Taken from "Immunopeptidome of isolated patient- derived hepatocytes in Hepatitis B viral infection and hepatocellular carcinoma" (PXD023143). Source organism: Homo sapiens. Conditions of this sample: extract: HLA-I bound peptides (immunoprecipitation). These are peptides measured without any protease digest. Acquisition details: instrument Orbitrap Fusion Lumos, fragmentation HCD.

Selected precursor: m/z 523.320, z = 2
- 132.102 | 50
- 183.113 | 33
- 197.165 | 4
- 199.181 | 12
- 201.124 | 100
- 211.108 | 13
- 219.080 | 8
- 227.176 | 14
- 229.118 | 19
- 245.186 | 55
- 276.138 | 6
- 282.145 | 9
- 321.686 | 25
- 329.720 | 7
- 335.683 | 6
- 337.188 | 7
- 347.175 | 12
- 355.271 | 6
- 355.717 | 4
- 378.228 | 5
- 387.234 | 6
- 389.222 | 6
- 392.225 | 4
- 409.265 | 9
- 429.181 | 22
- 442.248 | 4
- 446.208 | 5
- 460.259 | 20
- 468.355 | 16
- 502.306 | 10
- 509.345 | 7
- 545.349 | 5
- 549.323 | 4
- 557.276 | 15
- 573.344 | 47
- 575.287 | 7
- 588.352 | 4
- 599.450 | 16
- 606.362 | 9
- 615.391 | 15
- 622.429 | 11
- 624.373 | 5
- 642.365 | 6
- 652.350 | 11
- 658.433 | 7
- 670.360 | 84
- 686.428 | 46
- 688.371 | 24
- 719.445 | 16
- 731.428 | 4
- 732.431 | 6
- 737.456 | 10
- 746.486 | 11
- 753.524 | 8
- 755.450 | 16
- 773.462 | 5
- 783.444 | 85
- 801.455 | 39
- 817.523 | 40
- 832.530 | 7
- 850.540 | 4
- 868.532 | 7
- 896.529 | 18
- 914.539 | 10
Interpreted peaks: y1 +L (132.10), y2 +L (245.19), y5 +KIL (599.45), y6 +M(+15.99) (746.49), y7 +A (817.52), y7(2+) (409.27), b2 +EV (229.12), b5 +AM(+15.99)K (575.29), b6 +I (688.37), b7 +L (801.46), b8 +L (914.54), y2-H2O (227.18), y7-CH4SO (753.52), b2-H2O (211.11), b3-H2O (282.15), b4-H2O (429.18), b5-H2O (557.28), b6-CH4SO (624.37), b6-H2O (670.36), b6-H2O(2+) (335.68), b7-CH4SO (737.46), b7-H2O (783.44), b7-H2O(2+) (392.23), b8-CH4SO (850.54), b8-H2O (896.53), a2 (201.12), a7 (773.46), int(AM(+15.99)) (219.08), int(M(+15.99)K) (276.14), int(AM(+15.99)K) (347.18), int(KIL) (355.27), int(M(+15.99)KI) (389.22), int(AM(+15.99)KI) (460.26), int(KILL) (468.36), int(M(+15.99)KIL) (502.31)
Peptide: EVAM(+15.99)KILLL
P(correct): 99%
Close rivals: nothing close
Mods: oxidation on M4
Elemental formula: C48H88N10O13S
Calculated monoisotopic mass: 1044.6253 Da
Intensity explained: 69%
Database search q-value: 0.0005
Protein: Sialic acid-binding Ig-like lectin 16 (SIGLEC16, A6NMB1)
Position in protein: 442-450
Species: Homo sapiens
Observed mass: 1044.625 Da